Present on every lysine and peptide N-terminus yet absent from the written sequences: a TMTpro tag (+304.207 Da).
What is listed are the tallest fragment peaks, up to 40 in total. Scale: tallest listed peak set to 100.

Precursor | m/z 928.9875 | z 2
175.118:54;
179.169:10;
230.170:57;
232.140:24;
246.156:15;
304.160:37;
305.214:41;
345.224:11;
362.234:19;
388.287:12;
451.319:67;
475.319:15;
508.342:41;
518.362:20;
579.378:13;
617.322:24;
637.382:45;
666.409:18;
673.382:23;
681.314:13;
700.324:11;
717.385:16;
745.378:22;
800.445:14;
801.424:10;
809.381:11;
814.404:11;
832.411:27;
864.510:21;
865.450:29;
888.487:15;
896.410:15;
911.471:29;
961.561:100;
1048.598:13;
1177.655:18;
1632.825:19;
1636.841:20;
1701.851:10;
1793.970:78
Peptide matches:
* GGM[Oxidation]N[Deamidated]GASPPTSQK (good, 95%)
Formula: C65[13C]14H131N17[15N]4O27S
Theoretical neutral mass: 1855.9595 Da
Intensity explained: 39%
Cleavages seen: 8 of 12
Protein match: Myomesin-1 (Myom1, Q62234)
Location: 839-851
Taxon: Mus musculus
Order taken from the database: G2-N4, G5-A6, P9-T10
Identified fragments:
451.319 → y1
579.378 → y2
666.409 → y3
864.510 → y5
961.561 → y6
1048.598 → y7
362.234 → b1
681.314 → b4
809.381 → b6
896.410 → b7
617.322 → b4-CH4SO
745.378 → b6-CH4SO
832.411 → b7-CH4SO
305.214 → whole tag

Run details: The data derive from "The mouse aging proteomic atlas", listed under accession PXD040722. Species sampled: Mus musculus. Recorded for this sample: strain: C57BL/6J; genotype: wild type; mixed in run: ages 6, 15, 24 and 30 months. Proteolysis: trypsin. Spectrometer: Orbitrap Fusion Lumos.